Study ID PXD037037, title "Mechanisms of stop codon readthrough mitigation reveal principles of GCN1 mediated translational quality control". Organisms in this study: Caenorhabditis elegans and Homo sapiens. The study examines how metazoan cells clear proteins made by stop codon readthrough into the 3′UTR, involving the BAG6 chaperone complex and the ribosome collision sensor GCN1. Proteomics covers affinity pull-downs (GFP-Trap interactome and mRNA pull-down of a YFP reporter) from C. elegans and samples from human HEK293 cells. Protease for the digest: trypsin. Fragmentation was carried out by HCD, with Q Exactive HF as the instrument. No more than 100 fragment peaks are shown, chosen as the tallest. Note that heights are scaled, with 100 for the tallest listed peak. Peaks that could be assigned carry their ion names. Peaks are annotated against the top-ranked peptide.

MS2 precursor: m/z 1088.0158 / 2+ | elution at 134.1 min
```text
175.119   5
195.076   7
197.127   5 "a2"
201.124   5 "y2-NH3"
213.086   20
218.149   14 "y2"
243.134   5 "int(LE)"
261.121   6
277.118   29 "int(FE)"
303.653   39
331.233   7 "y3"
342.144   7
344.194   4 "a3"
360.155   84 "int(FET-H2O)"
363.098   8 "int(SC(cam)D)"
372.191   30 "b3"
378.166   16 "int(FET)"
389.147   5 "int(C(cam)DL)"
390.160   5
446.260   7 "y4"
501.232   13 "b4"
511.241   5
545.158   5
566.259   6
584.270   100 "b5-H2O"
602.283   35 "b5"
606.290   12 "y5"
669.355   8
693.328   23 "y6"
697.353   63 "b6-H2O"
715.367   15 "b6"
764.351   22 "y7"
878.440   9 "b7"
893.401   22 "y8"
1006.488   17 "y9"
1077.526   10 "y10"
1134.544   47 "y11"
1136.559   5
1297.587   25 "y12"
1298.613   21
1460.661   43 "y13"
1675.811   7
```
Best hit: (pyro)-QIFETIYYGALEASC(cam)DLAK 0.99
Modifications: cyclisation to pyroglutamate on the N-terminus and carbamidomethylation on C15
Elemental formula: C99H147N21O32S
Monoisotopic mass: 2174.0242 Da
Precursor mass error: -3.3 ppm
Intensity explained: 82%
Bond coverage: 15 of 18
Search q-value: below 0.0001
Protein: Ribonucleoside-diphosphate reductase large subunit (RRM1, P23921)
Location: 530-548
Protein's organism: Homo sapiens
Neutral mass: 2174.017 Da